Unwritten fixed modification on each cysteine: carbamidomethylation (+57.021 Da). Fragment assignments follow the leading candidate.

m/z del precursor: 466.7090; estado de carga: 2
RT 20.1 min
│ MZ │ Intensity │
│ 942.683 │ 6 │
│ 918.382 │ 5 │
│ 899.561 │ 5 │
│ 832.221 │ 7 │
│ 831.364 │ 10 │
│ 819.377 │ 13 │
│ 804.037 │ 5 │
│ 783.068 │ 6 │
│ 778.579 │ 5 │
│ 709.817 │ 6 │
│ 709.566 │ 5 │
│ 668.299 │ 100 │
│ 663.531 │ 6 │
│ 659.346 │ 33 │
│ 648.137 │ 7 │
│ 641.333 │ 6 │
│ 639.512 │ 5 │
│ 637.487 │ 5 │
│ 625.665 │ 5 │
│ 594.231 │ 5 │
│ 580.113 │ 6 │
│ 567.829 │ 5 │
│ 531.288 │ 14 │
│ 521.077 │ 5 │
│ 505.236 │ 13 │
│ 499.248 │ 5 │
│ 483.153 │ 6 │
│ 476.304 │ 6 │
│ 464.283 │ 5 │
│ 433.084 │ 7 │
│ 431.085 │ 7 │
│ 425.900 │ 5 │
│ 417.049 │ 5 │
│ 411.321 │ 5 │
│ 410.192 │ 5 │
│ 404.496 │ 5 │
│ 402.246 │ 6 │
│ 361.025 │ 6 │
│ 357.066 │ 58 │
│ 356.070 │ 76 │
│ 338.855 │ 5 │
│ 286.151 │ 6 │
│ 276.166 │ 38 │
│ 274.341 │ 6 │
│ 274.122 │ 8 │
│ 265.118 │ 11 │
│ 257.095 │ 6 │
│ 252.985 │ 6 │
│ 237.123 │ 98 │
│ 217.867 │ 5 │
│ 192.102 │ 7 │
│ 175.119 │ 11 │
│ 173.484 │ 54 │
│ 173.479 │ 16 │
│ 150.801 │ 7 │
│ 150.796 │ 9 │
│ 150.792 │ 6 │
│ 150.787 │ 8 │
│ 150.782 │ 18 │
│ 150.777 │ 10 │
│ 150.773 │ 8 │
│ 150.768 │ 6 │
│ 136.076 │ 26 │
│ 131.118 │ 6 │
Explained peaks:
- imm(Y), 136.076
- y1, 175.119
- a2, 237.123
- b2, 265.118
- y2, 276.166
- y4, 505.236
- y5, 668.299
- y6, 831.364
Candidate: TYYNDTR
Chance of being right: 99%
Formula: C40H57N11O15; Error: -0.1 ppm; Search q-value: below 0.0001; Precursor neutral mass: 931.403 Da; Residues whose order the peaks leave open: N4-D5
Apparently also in the isolation window: LCQEVQR (2+), giving b2 274.122, y3 402.246, y4 531.288, y5 659.346, y6 819.377

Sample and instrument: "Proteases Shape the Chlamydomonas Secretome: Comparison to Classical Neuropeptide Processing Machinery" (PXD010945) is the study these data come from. Source species: Chlamydomonas reinhardtii. Sample details: material: soluble secretome of mating gametes; extract: SDS-PAGE gel slice, tryptic digest. For digestion, trypsin was used. The fragmentation method was HCD, and the measurements were made on Orbitrap Fusion.